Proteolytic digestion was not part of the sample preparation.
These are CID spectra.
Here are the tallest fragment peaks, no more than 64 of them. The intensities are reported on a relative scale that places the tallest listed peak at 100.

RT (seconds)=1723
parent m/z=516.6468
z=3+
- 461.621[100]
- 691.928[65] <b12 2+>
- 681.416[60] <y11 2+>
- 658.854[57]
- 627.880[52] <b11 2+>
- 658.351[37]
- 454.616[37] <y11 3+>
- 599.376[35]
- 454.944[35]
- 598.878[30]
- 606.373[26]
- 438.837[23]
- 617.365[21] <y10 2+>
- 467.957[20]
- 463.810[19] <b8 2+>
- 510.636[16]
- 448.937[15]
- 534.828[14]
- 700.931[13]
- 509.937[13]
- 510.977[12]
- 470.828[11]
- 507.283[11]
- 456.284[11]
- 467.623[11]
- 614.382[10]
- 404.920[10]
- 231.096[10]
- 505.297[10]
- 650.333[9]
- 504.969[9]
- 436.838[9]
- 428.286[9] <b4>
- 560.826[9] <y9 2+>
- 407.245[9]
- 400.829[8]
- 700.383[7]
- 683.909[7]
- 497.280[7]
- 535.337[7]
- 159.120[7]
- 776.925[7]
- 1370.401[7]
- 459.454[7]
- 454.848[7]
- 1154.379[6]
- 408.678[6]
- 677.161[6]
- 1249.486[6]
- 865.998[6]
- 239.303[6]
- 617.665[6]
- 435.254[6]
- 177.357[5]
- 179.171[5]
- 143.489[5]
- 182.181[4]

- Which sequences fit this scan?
  SVKIKKNKDNVKF 99%